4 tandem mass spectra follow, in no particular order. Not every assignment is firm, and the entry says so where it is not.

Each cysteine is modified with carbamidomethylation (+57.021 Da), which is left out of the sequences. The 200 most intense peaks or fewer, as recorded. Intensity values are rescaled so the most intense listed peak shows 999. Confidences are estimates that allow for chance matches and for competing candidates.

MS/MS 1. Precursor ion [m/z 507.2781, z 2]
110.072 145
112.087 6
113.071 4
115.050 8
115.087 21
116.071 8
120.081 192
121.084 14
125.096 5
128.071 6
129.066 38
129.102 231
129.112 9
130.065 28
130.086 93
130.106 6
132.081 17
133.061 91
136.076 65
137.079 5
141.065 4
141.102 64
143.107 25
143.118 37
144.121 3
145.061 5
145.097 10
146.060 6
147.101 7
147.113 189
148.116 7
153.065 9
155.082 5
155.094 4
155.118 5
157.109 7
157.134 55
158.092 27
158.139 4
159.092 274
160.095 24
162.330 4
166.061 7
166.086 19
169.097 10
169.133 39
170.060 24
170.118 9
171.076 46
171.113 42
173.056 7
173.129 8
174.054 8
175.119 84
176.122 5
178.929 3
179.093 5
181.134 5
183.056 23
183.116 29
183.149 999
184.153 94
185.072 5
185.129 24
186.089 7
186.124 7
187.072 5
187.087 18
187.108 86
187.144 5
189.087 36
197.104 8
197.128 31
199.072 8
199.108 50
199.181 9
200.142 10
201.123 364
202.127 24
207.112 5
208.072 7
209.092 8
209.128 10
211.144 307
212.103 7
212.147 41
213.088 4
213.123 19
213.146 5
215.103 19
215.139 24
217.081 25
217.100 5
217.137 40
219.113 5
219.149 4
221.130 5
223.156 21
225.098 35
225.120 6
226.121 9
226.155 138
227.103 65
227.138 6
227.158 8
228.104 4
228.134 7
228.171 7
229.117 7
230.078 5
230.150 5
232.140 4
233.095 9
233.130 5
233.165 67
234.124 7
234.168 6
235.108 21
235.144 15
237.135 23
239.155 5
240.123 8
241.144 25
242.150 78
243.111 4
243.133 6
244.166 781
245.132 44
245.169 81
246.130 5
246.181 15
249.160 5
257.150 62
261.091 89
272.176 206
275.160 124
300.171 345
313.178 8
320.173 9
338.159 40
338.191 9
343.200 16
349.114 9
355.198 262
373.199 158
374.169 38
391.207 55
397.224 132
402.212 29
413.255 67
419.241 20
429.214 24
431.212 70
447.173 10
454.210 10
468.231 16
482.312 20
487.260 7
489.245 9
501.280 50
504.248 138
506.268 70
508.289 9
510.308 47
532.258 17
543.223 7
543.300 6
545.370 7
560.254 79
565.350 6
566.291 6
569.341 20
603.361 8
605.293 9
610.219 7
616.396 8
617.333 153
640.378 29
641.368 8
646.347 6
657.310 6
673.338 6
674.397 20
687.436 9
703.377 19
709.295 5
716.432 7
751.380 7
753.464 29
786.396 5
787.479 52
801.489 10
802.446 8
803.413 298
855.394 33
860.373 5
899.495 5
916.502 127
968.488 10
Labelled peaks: nothing assigned
ID: none found
Precursor neutral mass: 1012.542 Da

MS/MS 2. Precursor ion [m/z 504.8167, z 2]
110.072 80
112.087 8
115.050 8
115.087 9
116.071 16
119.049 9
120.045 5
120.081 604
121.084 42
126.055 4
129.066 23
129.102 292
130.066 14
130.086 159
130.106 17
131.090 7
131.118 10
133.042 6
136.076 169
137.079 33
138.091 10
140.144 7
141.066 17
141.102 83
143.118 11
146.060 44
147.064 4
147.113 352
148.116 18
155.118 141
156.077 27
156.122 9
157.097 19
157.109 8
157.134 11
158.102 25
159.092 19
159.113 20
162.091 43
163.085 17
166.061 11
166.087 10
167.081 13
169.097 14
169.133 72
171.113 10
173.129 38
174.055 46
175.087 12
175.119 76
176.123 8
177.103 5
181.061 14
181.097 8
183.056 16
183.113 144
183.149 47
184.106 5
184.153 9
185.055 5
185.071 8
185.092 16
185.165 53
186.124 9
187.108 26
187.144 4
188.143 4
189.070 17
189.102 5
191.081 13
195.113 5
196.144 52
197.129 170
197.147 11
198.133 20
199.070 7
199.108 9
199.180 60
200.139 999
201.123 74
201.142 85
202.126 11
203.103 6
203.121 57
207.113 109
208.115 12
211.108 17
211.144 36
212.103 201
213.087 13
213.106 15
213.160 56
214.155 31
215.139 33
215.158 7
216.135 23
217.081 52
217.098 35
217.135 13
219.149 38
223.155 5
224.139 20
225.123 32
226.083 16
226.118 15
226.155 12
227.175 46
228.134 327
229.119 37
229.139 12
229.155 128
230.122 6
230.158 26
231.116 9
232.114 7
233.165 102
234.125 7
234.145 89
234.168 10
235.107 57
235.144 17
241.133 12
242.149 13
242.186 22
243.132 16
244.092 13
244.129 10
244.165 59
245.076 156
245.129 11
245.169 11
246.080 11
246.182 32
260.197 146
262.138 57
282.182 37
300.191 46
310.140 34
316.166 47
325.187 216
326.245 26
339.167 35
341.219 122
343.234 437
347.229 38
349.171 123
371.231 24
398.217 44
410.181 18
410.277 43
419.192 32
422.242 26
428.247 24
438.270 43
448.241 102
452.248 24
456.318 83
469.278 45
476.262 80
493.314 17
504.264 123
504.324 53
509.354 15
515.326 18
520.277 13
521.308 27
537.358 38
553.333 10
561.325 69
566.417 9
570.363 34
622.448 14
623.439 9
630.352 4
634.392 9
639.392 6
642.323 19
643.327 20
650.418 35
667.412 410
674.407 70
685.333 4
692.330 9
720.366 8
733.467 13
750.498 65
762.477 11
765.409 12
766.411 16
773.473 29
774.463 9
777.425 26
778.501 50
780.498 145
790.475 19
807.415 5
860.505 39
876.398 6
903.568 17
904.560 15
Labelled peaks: nothing assigned
ID: unassigned
Precursor neutral mass: 1007.619 Da

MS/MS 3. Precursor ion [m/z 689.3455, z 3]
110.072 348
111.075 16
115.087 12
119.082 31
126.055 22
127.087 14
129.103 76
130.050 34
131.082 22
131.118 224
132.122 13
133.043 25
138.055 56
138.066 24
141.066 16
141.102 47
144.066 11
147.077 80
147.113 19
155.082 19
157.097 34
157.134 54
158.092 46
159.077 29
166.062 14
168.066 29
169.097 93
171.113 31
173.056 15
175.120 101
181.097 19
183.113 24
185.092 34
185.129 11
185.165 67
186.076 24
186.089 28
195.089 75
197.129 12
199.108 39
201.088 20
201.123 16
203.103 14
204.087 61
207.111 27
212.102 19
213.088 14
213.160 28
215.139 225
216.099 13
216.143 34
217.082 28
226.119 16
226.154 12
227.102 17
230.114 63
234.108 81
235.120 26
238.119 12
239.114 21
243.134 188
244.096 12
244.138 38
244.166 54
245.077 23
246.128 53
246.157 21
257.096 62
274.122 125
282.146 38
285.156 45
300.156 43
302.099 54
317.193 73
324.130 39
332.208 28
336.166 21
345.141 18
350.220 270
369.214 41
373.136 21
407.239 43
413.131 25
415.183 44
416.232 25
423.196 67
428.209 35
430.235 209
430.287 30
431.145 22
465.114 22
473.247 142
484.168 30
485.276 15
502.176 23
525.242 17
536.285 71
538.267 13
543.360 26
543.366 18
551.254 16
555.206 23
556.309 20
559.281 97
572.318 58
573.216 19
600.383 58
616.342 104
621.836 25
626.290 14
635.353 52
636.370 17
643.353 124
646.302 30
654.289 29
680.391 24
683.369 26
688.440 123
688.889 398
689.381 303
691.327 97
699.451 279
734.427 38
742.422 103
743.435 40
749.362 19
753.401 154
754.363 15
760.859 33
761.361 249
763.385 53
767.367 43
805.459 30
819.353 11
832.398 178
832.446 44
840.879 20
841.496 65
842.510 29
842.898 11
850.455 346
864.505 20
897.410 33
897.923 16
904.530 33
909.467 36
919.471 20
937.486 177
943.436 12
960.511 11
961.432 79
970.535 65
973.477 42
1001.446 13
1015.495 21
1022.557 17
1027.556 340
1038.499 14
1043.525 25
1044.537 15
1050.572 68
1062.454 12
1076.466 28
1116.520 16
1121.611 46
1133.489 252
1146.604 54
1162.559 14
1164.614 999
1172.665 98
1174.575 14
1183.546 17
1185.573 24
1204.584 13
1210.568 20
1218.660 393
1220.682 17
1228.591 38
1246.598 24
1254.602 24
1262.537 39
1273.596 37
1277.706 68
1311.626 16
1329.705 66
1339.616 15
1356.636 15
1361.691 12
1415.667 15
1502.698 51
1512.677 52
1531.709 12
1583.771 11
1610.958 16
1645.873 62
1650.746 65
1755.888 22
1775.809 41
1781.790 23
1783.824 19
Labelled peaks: nothing assigned
ID: not identified
Precursor neutral mass: 2065.015 Da

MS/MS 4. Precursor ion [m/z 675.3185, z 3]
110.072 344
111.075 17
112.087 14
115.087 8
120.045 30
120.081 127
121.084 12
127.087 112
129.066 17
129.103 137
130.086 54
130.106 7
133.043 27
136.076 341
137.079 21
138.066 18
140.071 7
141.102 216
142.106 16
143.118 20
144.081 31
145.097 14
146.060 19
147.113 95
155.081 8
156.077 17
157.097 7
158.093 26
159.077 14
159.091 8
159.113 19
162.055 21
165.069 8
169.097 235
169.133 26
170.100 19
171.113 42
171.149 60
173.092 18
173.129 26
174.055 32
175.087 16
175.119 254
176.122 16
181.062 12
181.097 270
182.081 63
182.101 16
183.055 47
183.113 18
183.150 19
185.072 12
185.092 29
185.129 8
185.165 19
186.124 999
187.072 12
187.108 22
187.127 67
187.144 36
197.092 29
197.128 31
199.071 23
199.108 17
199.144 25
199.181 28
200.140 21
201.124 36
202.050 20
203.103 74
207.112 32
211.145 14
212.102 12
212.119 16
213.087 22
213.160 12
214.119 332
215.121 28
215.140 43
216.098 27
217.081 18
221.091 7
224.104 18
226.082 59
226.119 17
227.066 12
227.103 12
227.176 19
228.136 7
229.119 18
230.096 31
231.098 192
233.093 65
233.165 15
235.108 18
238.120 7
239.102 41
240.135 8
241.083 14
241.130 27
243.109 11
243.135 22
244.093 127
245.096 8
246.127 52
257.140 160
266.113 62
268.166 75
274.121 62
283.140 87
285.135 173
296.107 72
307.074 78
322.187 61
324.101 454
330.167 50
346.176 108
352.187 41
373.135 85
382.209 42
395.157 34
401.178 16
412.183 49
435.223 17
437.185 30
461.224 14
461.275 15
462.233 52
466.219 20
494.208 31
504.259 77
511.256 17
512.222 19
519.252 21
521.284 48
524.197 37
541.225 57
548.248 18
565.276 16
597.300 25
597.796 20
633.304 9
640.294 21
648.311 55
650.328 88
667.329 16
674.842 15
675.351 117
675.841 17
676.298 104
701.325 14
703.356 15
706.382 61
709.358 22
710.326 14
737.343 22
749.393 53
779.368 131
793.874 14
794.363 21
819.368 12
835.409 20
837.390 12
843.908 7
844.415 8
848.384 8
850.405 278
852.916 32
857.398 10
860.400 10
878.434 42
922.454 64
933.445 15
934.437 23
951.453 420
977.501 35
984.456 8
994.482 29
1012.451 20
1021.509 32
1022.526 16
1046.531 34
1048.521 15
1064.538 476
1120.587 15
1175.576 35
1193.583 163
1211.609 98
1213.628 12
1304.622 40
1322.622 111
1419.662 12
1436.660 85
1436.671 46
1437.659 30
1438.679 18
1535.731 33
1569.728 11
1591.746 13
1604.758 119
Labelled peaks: nothing assigned
ID: unknown
Precursor neutral mass: 2022.934 Da

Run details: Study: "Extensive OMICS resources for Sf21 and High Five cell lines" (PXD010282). The study covers Spodoptera frugiperda and Trichoplusia ni. Proteins were proteolysed with trypsin. Where isotope peaks gave a fragment's charge, it was converted to its singly charged m/z.